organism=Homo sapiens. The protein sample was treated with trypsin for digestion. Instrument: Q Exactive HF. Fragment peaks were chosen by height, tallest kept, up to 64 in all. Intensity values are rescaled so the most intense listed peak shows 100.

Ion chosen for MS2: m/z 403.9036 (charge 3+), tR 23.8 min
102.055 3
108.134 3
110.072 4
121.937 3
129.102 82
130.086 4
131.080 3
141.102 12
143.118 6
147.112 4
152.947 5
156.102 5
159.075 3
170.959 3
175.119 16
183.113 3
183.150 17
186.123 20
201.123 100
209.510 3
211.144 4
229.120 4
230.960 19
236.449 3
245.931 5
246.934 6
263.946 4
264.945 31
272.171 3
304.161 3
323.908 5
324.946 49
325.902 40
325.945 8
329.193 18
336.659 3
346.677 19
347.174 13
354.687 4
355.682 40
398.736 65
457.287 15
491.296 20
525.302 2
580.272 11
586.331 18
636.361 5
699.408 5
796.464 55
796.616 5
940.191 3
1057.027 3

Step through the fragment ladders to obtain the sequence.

The neutral mass of the precursor (m/z 403.9036, 3+) is 1208.689 Da.

y ladder (C-terminus first), start = water + proton (19.018):
y1 175.119: +156.101 = R
y2 272.171: +97.052 = P
y3 329.193: +57.022 = G
y4 457.287: +128.094 = K
y5 586.331: +129.044 = E
y6 699.408: +113.077 = L/I
y7 796.464: +97.056 = P
The last y ion falls 413.23 short of MH+, which corresponds to a gap (residues unknown)

Reading, N- to C-terminus: <gap 413.23>PLEKGPR (unresolved stretches are given as masses). Each L may be isoleucine.

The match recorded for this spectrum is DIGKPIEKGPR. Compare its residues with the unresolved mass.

The gap of 413.23 is DIGK, calculated 413.227.
Its calculated mass is 1208.688 Da, and the precursor gives 1208.689.

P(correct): 99%
Fragment matches: y1 at 175.119; y2 at 272.171; y3 at 329.193; y4 at 457.287; y5 at 586.331; y6 at 699.408; y7 at 796.464; y7(2+) at 398.736; y9(2+) at 491.296; b2 at 229.120; a2 at 201.123; int. PI-CO at 183.150; int. GK at 186.123; int. PI at 211.144; int. PIEKG at 525.302; imm E at 102.055